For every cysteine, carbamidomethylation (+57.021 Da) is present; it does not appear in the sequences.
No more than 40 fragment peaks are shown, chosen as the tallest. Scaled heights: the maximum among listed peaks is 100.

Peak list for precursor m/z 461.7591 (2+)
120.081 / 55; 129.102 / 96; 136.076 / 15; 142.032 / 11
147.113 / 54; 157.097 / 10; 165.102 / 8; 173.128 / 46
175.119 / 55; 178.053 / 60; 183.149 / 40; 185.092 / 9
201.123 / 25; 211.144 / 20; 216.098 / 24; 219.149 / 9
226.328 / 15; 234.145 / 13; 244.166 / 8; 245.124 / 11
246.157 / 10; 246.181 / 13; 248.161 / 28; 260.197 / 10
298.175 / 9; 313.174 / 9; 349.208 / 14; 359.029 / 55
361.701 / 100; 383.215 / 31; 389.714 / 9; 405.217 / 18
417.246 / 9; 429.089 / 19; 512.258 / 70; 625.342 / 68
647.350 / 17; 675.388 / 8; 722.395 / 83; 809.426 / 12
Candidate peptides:
1) LSPLEHAR (0.99)
Modifications: none
Elemental formula: C40H67N13O12
Monoisotopic mass: 921.5032 Da
Mass error: +0.5 ppm
Bonds covered: 7 of 7
Neutral mass: 921.504 Da
Peak labels:
120.081 / 55 <unassigned>; 129.102 / 96 <unassigned>; 136.076 / 15 <unassigned>; 142.032 / 11 <unassigned>
147.113 / 54 <unassigned>; 157.097 / 10 <SP-CO internal>; 165.102 / 8 <unassigned>; 173.128 / 46 <a2>
175.119 / 55 <y1>; 178.053 / 60 <unassigned>; 183.149 / 40 <PL-CO internal>; 185.092 / 9 <SP internal>
201.123 / 25 <b2>; 211.144 / 20 <PL internal>; 216.098 / 24 <unassigned>; 219.149 / 9 <unassigned>
226.328 / 15 <unassigned>; 234.145 / 13 <unassigned>; 244.166 / 8 <unassigned>; 245.124 / 11 <unassigned>
246.157 / 10 <y2>; 246.181 / 13 <unassigned>; 248.161 / 28 <unassigned>; 260.197 / 10 <unassigned>
298.175 / 9 <b3>; 313.174 / 9 <y5++>; 349.208 / 14 <unassigned>; 359.029 / 55 <unassigned>
361.701 / 100 <y6++>; 383.215 / 31 <y3>; 389.714 / 9 <unassigned>; 405.217 / 18 <y7++>
417.246 / 9 <unassigned>; 429.089 / 19 <unassigned>; 512.258 / 70 <y4>; 625.342 / 68 <y5>
647.350 / 17 <unassigned>; 675.388 / 8 <unassigned>; 722.395 / 83 <y6>; 809.426 / 12 <y7>

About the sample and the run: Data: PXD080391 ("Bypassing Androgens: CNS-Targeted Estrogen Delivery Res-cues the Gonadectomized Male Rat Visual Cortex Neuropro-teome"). The sample analysed here came from Rattus norvegicus. The study asks how androgen deprivation by orchiectomy changes the visual cortex proteome of male Brown Norway rats. It also tests whether brain-targeted estradiol delivery from DHED prodrug eye drops reverses these changes. The discovery comparison is intact (naive) versus orchiectomized rats, n=5 each; a second set compares orchiectomized rats given DHED or vehicle eye drops for 21 days. Experimental condition: strain: Brown Norway; material: visual cortex; treatment: orchiectomy. Enzyme: trypsin. Run on Orbitrap Exploris 480.